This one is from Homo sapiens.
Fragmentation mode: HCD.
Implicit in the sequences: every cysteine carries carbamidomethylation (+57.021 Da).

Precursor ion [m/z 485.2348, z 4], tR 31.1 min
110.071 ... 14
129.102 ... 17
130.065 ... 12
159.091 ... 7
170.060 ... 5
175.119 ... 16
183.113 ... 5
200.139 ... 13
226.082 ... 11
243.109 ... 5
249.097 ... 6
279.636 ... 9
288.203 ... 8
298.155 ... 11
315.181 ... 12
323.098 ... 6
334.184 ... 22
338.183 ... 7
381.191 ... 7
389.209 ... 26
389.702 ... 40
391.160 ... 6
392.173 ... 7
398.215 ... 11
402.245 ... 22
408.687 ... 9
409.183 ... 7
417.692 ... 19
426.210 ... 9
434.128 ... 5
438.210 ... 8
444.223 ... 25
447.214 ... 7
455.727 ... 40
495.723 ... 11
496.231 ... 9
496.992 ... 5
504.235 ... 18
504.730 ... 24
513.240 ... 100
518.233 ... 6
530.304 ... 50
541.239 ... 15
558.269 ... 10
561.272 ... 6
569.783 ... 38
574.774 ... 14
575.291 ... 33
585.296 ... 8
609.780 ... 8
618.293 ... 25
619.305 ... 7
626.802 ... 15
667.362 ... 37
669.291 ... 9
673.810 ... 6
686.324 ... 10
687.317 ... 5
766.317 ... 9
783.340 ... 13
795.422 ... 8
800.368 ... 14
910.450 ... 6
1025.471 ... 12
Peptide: KWENQNIDDQHQNLR
Confidence: 0.99
Theoretical neutral mass: 1936.9140 Da
Precursor mass error: -2.0 ppm
Intensity explained: 70%
Cleavages seen: 13 of 14
Species: Homo sapiens
Observed mass: 1936.910 Da
Residues the ladder does not order: K1-W2
Ions assigned: 175.119 = y1 +R, 288.203 = y2 +L, 402.245 = y3 +N, 530.304 = y4 +Q, 667.362 = y5 +H, 334.184 = y5^2, 795.422 = y6 +Q, 398.215 = y6^2, 910.450 = y7 +D, 455.727 = y7^2, 1025.471 = y8 +D, 513.240 = y8^2, 569.783 = y9^2 +I, 626.802 = y10^2 +N, 315.181 = b2 +KW, 444.223 = b3 +E, 558.269 = b4 +N, 279.636 = b4^2, 686.324 = b5 +Q, 800.368 = b6 +N, 389.702 = y6-NH3^2, 447.214 = y7-NH3^2, 504.235 = y8-H2O^2, 504.730 = y8-NH3^2, 561.272 = y9-NH3^2, 618.293 = y10-NH3^2, 298.155 = b2-NH3, 426.210 = b3-H2O, 541.239 = b4-NH3, 669.291 = b5-NH3, 783.340 = b6-NH3, 392.173 = b6-NH3^2, 243.109 = int. NQ, 110.071 = Imm-H, 159.091 = Imm-W